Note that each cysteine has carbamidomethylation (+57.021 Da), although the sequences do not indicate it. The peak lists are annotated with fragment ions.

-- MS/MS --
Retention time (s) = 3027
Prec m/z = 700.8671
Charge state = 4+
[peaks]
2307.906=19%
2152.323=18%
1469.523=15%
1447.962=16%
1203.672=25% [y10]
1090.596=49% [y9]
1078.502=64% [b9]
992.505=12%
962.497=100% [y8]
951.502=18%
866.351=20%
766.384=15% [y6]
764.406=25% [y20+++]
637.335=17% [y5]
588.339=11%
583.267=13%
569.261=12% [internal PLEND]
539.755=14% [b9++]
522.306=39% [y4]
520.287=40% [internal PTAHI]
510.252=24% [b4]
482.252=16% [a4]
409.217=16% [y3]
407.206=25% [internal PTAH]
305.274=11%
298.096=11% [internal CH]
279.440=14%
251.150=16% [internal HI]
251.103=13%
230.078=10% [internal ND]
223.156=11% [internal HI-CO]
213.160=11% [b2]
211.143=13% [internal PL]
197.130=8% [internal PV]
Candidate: VLCHPLENDLPTAHIKPVEDLAYR
Estimated probability: 90%
Mods: only the fixed ones | Theoretical neutral mass: 2799.4378 Da | Precursor error: +0.5 ppm | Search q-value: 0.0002 | Source protein: Uncharacterized protein (RRG08_002380, A0AAE1EA41) | Residues: 296-319

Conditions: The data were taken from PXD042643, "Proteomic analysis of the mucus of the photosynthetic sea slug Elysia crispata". The sample is from Elysia crispata. Proteins were digested with trypsin. Acquisition details: instrument Q Exactive, fragmentation HCD.